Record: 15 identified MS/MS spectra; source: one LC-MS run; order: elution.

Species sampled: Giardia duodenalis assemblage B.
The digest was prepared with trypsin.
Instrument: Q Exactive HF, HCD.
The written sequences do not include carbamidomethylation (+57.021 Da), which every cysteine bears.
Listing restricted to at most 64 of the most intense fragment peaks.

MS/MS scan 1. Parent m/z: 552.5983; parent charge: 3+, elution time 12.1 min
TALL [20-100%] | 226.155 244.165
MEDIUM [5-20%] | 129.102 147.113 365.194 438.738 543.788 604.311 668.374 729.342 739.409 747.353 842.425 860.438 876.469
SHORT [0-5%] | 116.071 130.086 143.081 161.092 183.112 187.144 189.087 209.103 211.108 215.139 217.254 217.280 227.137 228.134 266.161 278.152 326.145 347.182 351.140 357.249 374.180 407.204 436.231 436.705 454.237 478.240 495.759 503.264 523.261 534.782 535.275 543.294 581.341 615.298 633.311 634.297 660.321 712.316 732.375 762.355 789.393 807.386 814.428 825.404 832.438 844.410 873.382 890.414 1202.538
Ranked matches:
  STHKPSDNGQTCVPK - high, 99%
Modifications: only the fixed ones; Cleavages seen: 9 of 14
Peak assignments:
- 147.11: y1
- 244.17: y2
- 503.26: y4
- 604.31: y5
- 732.38: y6
- 789.39: y7
- 1202.54: y11
- 189.09: b2
- 326.15: b3
- 454.24: b4
- 129.10: y1-18
- 130.09: y1-17
- 226.16: y2-18
- 227.14: y2-17
- 436.23: b4-18
- 161.09: a2
- 266.16: internal-HK
Probable second peptide in the scan: LNHASHSIPK [z=2] - b2 228.13, y3 357.25, b3 365.19, b5 523.26, y5 581.34, b6 660.32, y6 668.37, y7 739.41, b7 747.35, b8 860.44, y8 876.47

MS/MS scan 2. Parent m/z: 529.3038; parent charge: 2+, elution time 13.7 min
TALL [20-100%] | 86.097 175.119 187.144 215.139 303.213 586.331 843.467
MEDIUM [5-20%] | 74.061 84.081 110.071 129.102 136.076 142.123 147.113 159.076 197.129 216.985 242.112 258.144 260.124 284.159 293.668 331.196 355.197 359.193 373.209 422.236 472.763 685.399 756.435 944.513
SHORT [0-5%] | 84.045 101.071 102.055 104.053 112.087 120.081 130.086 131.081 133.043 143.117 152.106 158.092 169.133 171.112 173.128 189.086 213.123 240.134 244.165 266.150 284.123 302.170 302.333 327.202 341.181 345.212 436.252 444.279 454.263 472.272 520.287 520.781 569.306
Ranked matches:
  ITSAVPADKR - high, 99%
Modifications: none; Cleavages seen: 7 of 9
Peak assignments:
- 175.12: y1
- 303.21: y2
- 586.33: y5
- 293.67: y5^2
- 685.40: y6
- 756.44: y7
- 843.47: y8
- 422.24: y8^2
- 944.51: y9
- 472.76: y9^2
- 215.14: b2
- 302.17: b3
- 373.21: b4
- 472.27: b5
- 158.09: y1-17
- 569.31: y5-17
- 197.13: b2-18
- 284.16: b3-18
- 355.20: b4-18
- 454.26: b5-18
- 187.14: a2
- 345.21: a4
- 444.28: a5
- 131.08: internal-SA-28
- 143.12: internal-AV-28
- 159.08: internal-SA
- 171.11: internal-AV
- 189.09: internal-TS
- 240.13: internal-SAV-18
- 242.11: internal-TSA-18
- 258.14: internal-SAV
- 260.12: internal-TSA
- 284.12: internal-PAD
- 359.19: internal-TSAV
- 74.06: imm. T
- 84.08: imm. K-17
- 86.10: imm. L/I
- 112.09: imm. R-17

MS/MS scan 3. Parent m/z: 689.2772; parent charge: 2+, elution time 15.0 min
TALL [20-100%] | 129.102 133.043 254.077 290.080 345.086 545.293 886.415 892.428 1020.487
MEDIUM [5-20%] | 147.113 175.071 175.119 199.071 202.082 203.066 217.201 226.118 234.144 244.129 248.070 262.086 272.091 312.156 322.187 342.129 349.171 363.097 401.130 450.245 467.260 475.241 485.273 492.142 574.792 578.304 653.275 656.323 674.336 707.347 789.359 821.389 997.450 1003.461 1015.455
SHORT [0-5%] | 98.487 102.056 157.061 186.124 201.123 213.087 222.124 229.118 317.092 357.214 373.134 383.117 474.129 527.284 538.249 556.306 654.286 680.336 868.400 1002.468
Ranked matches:
  DSCEPDEPVDSK - high, 99%
Modifications: only the fixed ones; Cleavages seen: 9 of 11
Peak assignments:
- 147.11: y1
- 234.14: y2
- 349.17: y3
- 545.29: y5
- 674.34: y6
- 789.36: y7
- 886.42: y8
- 1015.46: y9
- 203.07: b2
- 363.10: b3
- 492.14: b4
- 129.10: y1-18
- 527.28: y5-18
- 656.32: y6-18
- 868.40: y8-18
- 997.45: y9-18
- 345.09: b3-18
- 474.13: b4-18
- 175.07: a2
- 312.16: internal-PVD
- 342.13: internal-EPD
- 538.25: internal-PDEPV
- 653.28: internal-PDEPVD
- 102.06: imm. E
- 133.04: imm. C(cam)
Probable second peptide in the scan: LDKQANEQQFR [z=2] - y1 175.12, b2 229.12, y2 322.19, b3 357.21, y3 450.25, b4 485.27, b5 556.31, y4 578.30, y5 707.35, y6 821.39, y7 892.43, y8 1020.49

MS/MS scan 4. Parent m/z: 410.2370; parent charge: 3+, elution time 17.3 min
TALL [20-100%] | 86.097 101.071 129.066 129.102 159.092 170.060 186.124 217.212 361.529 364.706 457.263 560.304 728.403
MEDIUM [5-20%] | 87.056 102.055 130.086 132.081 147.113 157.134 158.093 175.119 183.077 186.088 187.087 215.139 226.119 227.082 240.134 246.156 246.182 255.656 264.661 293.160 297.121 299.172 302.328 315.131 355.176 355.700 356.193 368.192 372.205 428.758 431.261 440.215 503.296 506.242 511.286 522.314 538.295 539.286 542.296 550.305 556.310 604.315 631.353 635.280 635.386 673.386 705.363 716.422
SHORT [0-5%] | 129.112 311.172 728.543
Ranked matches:
  QKAEVIEANVK - fairly high, 90%
Modifications: none; Cleavages seen: 5 of 10
Peak assignments:
- 147.11: y1
- 246.18: y2
- 431.26: y4
- 560.30: y5
- 673.39: y6
- 556.31: b5
- 129.10: y1-18
- 130.09: y1-17
- 542.30: y5-18
- 240.13: b2-17
- 311.17: b3-17
- 440.22: b4-17
- 538.30: b5-18
- 539.29: b5-17
- 101.07: a1
- 297.12: internal-EAN-18
- 315.13: internal-EAN
- 86.10: imm. L/I
- 87.06: imm. N
- 102.06: imm. E

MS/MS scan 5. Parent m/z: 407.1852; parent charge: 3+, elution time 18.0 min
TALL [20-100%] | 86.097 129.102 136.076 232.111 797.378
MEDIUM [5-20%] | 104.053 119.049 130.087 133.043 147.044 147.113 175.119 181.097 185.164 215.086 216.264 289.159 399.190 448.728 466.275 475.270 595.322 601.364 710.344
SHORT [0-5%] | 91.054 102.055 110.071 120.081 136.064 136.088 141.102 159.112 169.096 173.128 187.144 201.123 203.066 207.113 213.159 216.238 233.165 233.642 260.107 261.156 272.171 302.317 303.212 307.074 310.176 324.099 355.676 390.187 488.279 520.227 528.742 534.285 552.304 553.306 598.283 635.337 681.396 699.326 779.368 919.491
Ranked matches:
  YCVSDEYKR - high, 99%
Modifications: only the fixed ones; Cleavages seen: 8 of 8
Peak assignments:
- 175.12: y1
- 303.21: y2
- 466.28: y3
- 233.64: y3^2
- 595.32: y4
- 710.34: y5
- 355.68: y5^2
- 797.38: y6
- 399.19: y6^2
- 448.73: y7^2
- 528.74: y8^2
- 324.10: b2
- 289.16: y4-18^2
- 779.37: y6-18
- 390.19: y6-18^2
- 520.23: y8-17^2
- 203.07: internal-SD
- 232.11: internal-CV-28
- 260.11: internal-CV
- 102.06: imm. E
- 133.04: imm. C(cam)
- 136.08: imm. Y

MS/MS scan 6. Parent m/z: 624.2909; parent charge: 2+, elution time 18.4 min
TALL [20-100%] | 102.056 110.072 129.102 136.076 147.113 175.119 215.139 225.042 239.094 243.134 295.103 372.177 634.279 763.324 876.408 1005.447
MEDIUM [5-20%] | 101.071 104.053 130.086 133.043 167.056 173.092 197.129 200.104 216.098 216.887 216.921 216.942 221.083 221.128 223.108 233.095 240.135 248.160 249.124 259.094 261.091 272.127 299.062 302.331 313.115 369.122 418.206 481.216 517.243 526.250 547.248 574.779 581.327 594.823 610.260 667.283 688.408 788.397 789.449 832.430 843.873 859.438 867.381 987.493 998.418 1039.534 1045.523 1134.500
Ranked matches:
  IEELESENER - high, 99%
Modifications: none; Cleavages seen: 8 of 9
Peak assignments:
- 175.12: y1
- 418.21: y3
- 547.25: y4
- 634.28: y5
- 763.32: y6
- 876.41: y7
- 1005.45: y8
- 1134.50: y9
- 243.13: b2
- 372.18: b3
- 215.14: a2
- 102.06: imm. E

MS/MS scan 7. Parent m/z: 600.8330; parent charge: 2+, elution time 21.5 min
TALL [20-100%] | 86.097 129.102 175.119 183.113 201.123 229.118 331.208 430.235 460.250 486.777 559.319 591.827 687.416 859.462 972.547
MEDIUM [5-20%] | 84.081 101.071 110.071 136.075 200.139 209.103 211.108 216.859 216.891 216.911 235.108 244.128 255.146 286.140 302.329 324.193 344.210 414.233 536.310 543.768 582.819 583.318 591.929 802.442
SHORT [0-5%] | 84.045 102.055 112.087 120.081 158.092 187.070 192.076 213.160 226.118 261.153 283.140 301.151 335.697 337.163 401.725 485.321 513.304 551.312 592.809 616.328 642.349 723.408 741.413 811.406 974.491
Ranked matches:
  EVLGDKVEGVR - high, 99%
Modifications: none; Cleavages seen: 9 of 10
Peak assignments:
- 175.12: y1
- 331.21: y3
- 460.25: y4
- 559.32: y5
- 687.42: y6
- 344.21: y6^2
- 802.44: y7
- 401.73: y7^2
- 859.46: y8
- 430.24: y8^2
- 972.55: y9
- 486.78: y9^2
- 536.31: y10^2
- 229.12: b2
- 642.35: b6
- 741.41: b7
- 158.09: y1-17
- 335.70: y6-17^2
- 211.11: b2-18
- 324.19: b3-18
- 723.41: b7-18
- 102.06: a1
- 201.12: a2
- 591.83: precursor-18^2
- 187.07: internal-EG
- 213.16: internal-VL
- 244.13: internal-DK
- 286.14: internal-LGD
- 301.15: internal-GDK
- 414.23: internal-LGDK
- 84.05: imm. E-18
- 84.08: imm. K-17
- 86.10: imm. L/I
- 112.09: imm. R-17

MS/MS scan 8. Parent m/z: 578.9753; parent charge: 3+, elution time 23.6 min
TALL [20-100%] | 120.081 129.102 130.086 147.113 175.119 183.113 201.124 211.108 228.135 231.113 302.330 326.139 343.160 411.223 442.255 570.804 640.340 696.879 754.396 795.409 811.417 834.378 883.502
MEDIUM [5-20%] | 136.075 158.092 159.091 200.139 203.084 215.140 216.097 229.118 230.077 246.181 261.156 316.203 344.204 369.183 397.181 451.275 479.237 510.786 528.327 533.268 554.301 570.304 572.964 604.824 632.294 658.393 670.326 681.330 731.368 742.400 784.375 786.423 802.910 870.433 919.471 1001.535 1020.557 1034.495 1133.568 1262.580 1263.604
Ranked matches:
  LNDLATSHPQGQGGLVK - high, 99%
Modifications: none; Cleavages seen: 11 of 16
Peak assignments:
- 147.11: y1
- 246.18: y2
- 658.39: y7
- 883.50: y9
- 442.26: y9^2
- 1020.56: y10
- 510.79: y10^2
- 554.30: y11^2
- 604.82: y12^2
- 640.34: y13^2
- 696.88: y14^2
- 754.40: y15^2
- 811.42: y16^2
- 228.14: b2
- 343.16: b3
- 129.10: y1-18
- 130.09: y1-17
- 802.91: y16-17^2
- 211.11: b2-17
- 326.14: b3-17
- 200.14: a2
- 572.96: precursor-18^3
- 201.12: internal-DL-28
- 229.12: internal-DL
- 230.08: internal-ND
- 397.18: internal-ATSH

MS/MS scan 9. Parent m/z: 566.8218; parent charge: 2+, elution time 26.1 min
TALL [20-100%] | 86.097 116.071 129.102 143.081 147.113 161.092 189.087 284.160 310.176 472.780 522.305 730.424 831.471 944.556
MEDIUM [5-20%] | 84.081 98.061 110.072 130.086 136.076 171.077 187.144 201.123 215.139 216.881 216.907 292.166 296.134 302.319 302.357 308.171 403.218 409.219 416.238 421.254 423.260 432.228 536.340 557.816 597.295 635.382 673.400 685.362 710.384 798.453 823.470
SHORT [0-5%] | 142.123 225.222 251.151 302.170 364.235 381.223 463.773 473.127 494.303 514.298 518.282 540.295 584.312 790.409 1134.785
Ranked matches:
  STLTGHLIYK - high, 99%
Modifications: none; Cleavages seen: 8 of 9
Peak assignments:
- 147.11: y1
- 310.18: y2
- 423.26: y3
- 536.34: y4
- 673.40: y5
- 730.42: y6
- 831.47: y7
- 416.24: y7^2
- 944.56: y8
- 472.78: y8^2
- 189.09: b2
- 302.17: b3
- 403.22: b4
- 597.30: b6
- 710.38: b7
- 823.47: b8
- 129.10: y1-18
- 130.09: y1-17
- 292.17: y2-18
- 463.77: y8-18^2
- 514.30: y9-18^2
- 171.08: b2-18
- 284.16: b3-18
- 161.09: a2
- 557.82: precursor-18^2
- 187.14: internal-TL-28
- 215.14: internal-TL
- 251.15: internal-HL
- 296.13: internal-TGH
- 308.17: internal-GHL
- 364.24: internal-HLI
- 409.22: internal-LTGH
- 421.25: internal-GHLI
- 84.08: imm. K-17
- 86.10: imm. L/I
- 110.07: imm. H
- 136.08: imm. Y

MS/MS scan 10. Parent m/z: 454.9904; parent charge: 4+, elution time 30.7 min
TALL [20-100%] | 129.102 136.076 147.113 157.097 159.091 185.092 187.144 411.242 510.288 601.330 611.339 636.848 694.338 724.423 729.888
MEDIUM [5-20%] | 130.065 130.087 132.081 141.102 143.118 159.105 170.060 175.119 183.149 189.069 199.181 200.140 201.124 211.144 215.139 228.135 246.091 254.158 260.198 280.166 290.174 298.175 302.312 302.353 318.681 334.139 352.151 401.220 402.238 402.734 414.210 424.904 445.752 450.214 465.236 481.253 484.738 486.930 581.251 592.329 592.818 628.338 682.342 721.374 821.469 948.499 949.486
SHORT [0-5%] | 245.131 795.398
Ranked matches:
  MGGIWAPRPTNGPHGLR - high, 99%
Modifications: none; Cleavages seen: 9 of 16
Peak assignments:
- 175.12: y1
- 290.17: y5^2
- 318.68: y6^2
- 948.50: y9
- 601.33: y11^2
- 401.22: y11^3
- 636.85: y12^2
- 424.90: y12^3
- 729.89: y13^2
- 486.93: y13^3
- 189.07: b2
- 246.09: b3
- 592.33: y11-18^2
- 592.82: y11-17^2
- 628.34: y12-17^2
- 721.37: y13-17^2
- 228.14: internal-GGI
- 414.21: internal-GGIW
- 159.09: imm. W

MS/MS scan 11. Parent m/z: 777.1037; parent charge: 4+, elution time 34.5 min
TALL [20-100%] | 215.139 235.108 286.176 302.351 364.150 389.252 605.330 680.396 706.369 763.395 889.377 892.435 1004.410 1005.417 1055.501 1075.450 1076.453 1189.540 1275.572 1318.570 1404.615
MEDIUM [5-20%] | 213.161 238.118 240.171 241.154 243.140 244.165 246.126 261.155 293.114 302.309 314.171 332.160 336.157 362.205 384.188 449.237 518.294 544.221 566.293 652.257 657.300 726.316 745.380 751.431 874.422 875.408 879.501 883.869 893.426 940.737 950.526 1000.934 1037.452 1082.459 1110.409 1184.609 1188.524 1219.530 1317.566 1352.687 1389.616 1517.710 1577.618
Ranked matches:
  ALTPTGQCIYGCEHLEGYYEGTSEGGKK - fairly high, 90%
Modifications: only the fixed ones; Cleavages seen: 13 of 27
Peak assignments:
- 389.25: y4
- 518.29: y5
- 605.33: y6
- 706.37: y7
- 763.40: y8
- 892.44: y9
- 1055.50: y10
- 1275.57: y12
- 1404.62: y13
- 1517.71: y14
- 1000.93: y18^2
- 1082.46: y19^2
- 940.74: y25^3
- 286.18: b3
- 745.38: y8-18
- 874.42: y9-18
- 875.41: y9-17
- 384.19: internal-PTGQ
- 544.22: internal-PTGQC
- 657.30: internal-PTGQCI
Probable second peptide in the scan: YAEIADYCGFTNK [z=2] - b2 235.11, y2 261.16, y3 362.21, b3 364.15, y5 566.29, y8 1004.41, y9 1075.45

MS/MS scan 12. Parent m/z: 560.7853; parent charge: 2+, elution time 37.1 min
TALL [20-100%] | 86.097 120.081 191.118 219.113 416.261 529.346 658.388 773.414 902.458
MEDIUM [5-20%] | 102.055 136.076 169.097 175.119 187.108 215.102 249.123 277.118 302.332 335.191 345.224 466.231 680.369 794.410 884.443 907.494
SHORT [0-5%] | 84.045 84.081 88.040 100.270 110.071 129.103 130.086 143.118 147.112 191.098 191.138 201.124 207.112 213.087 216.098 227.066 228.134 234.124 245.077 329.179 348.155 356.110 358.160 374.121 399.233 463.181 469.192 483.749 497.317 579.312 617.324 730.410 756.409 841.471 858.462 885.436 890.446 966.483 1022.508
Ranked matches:
  AFEDELAGLR - high, 99%
Modifications: none; Cleavages seen: 7 of 9
Peak assignments:
- 175.12: y1
- 345.22: y3
- 416.26: y4
- 529.35: y5
- 658.39: y6
- 773.41: y7
- 902.46: y8
- 219.11: b2
- 348.16: b3
- 463.18: b4
- 399.23: y4-17
- 884.44: y8-18
- 885.44: y8-17
- 191.12: a2
- 227.07: internal-ED-18
- 245.08: internal-ED
- 249.12: internal-FE-28
- 277.12: internal-FE
- 356.11: internal-EDE-18
- 358.16: internal-DEL
- 374.12: internal-EDE
- 84.05: imm. E-18
- 86.10: imm. L/I
- 88.04: imm. D
- 102.06: imm. E
- 120.08: imm. F
Probable second peptide in the scan: VDLNTLMSTK [z=2] - y1 147.11, b2 215.10, y3 335.19, y4 466.23, y6 680.37, y7 794.41, y8 907.49

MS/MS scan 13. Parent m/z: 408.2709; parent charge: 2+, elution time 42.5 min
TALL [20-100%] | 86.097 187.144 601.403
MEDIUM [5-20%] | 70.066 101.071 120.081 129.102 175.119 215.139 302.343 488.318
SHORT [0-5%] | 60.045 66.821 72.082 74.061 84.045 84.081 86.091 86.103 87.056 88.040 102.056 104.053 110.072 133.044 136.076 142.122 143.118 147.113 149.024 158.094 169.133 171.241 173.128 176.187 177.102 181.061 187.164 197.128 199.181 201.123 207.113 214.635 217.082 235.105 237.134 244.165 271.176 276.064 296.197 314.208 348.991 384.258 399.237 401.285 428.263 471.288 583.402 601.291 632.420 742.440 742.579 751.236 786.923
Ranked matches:
  TILSLLR - high, 98%
Modifications: none; Cleavages seen: 4 of 6
Peak assignments:
- 175.12: y1
- 401.29: y3
- 488.32: y4
- 601.40: y5
- 215.14: b2
- 158.09: y1-17
- 271.18: y2-17
- 384.26: y3-17
- 471.29: y4-17
- 197.13: b2-18
- 74.06: a1
- 187.14: a2
- 173.13: internal-LS-28
- 201.12: internal-LS
- 296.20: internal-ILS-18
- 314.21: internal-ILS
- 60.05: imm. S
- 86.10: imm. L/I

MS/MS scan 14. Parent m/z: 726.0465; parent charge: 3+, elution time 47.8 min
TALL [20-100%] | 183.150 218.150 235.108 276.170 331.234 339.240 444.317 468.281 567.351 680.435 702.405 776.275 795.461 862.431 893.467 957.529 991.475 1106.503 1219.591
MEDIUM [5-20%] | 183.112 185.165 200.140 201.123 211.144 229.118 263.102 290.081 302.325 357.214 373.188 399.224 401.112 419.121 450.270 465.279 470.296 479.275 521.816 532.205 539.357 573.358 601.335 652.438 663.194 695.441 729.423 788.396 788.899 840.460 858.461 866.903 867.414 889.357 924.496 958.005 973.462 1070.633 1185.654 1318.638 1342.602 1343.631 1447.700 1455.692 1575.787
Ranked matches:
  DFKPIKEVIDECEEIIAK - high, 99%
Modifications: only the fixed ones; Cleavages seen: 14 of 17
Peak assignments:
- 218.15: y2
- 331.23: y3
- 444.32: y4
- 573.36: y5
- 702.41: y6
- 862.43: y7
- 991.48: y8
- 1106.50: y9
- 1219.59: y10
- 1318.64: y11
- 1447.70: y12
- 1575.79: y13
- 788.40: y13^2
- 893.47: y15^2
- 263.10: b2
- 601.34: b5
- 729.42: b6
- 858.46: b7
- 957.53: b8
- 479.28: b8^2
- 1070.63: b9
- 1185.65: b10
- 866.90: b14^2
- 200.14: y2-18
- 201.12: y2-17
- 973.46: y8-18
- 373.19: b3-18
- 840.46: b7-18
- 235.11: a2
- 183.15: internal-PI-28
- 211.14: internal-PI
- 229.12: internal-EV
- 276.17: internal-FK
- 290.08: internal-EC
- 339.24: internal-KPI
- 357.21: internal-KEV
- 401.11: internal-ECE-18
- 419.12: internal-ECE
- 468.28: internal-PIKE
- 470.30: internal-IKEV
- 532.21: internal-CEEI
- 567.35: internal-PIKEV
- 680.44: internal-PIKEVI
- 788.90: y13^2 iso1

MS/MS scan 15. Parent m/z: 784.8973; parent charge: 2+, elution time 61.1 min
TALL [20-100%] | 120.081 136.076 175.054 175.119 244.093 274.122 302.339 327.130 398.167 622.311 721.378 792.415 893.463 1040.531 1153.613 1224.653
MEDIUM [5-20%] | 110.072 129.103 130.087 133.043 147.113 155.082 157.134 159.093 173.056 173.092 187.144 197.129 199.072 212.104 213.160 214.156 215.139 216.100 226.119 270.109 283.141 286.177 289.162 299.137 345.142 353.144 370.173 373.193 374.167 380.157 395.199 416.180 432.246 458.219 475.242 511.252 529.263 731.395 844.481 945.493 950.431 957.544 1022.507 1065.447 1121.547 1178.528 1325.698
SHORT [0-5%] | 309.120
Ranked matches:
  DGATALFTAVFWNR - high, 99%
Modifications: none; Cleavages seen: 12 of 13
Peak assignments:
- 175.12: y1
- 289.16: y2
- 475.24: y3
- 622.31: y4
- 721.38: y5
- 792.42: y6
- 893.46: y7
- 1040.53: y8
- 1153.61: y9
- 1224.65: y10
- 1325.70: y11
- 173.06: b2
- 244.09: b3
- 345.14: b4
- 416.18: b5
- 529.26: b6
- 458.22: y3-17
- 327.13: b4-18
- 398.17: b5-18
- 511.25: b6-18
- 216.10: a3
- 155.08: internal-AT-18
- 173.09: internal-AT
- 286.18: internal-TAL
- 120.08: imm. F
- 159.09: imm. W